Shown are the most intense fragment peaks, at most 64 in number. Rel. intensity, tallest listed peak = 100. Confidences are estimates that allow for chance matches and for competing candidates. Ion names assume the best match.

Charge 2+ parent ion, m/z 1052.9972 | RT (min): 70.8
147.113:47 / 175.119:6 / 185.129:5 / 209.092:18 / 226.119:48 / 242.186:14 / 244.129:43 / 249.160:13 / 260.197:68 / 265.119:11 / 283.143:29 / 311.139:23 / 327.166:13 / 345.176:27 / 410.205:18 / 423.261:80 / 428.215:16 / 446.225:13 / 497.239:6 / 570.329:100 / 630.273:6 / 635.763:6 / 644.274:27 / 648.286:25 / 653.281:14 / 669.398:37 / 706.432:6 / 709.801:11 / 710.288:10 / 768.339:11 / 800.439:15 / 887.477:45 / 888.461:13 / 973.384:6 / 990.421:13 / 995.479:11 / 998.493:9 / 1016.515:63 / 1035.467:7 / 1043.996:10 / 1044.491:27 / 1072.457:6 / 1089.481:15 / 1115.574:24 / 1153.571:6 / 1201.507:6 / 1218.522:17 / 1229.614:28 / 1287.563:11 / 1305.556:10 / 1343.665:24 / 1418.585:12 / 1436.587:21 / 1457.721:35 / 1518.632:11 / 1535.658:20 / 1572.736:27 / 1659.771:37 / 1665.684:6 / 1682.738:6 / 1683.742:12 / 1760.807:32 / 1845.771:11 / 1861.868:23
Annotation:
* 147.113 = y1
* 260.197 = y2
* 423.261 = y3
* 570.329 = y4
* 669.398 = y5
* 800.439 = y6
* 887.477 = y7
* 1016.515 = y8
* 1115.574 = y9
* 1229.614 = y10
* 1343.665 = y11
* 1457.721 = y12
* 1572.736 = y13
* 1659.771 = y14
* 1760.807 = y15
* 1861.868 = y16
* 995.479 = y17(2+)
* 244.129 = b2
* 345.176 = b3
* 446.225 = b4
* 648.286 = b6
* 990.421 = b9
* 1089.481 = b10
* 1218.522 = b11
* 1305.556 = b12
* 653.281 = b12(2+)
* 1436.587 = b13
* 1535.658 = b14
* 768.339 = b14(2+)
* 1682.738 = b15
* 242.186 = y2-H2O
* 998.493 = y8-H2O
* 226.119 = b2-H2O
* 327.166 = b3-H2O
* 428.215 = b4-H2O
* 630.273 = b6-H2O
* 973.384 = b9-NH3
* 1072.457 = b10-NH3
* 1201.507 = b11-NH3
* 644.274 = b12-H2O(2+)
* 1418.585 = b13-H2O
* 709.801 = b13-H2O(2+)
* 710.288 = b13-NH3(2+)
* 1518.632 = b14-NH3
* 1043.996 = precursor-H2O(2+)
* 1044.491 = precursor-NH3(2+)
* 283.143 = internal FY-CO
* 311.139 = internal FY
* 410.205 = internal VFY
Candidate peptides:
  DKTTSDNNNVESMVFYLK 0.99
Formula: C90H141N23O33S; Mass error: +0.7 ppm; Matched intensity: 90%; Source protein: 14-3-3 domain-containing protein (DPMN_187485, A0A9D4I938); Position in protein: 113-130; Protein's organism: Dreissena polymorpha

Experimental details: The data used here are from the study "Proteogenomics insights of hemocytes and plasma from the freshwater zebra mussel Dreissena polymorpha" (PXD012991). Sample: Dreissena polymorpha. Protease: trypsin. Instrument used: Q Exactive.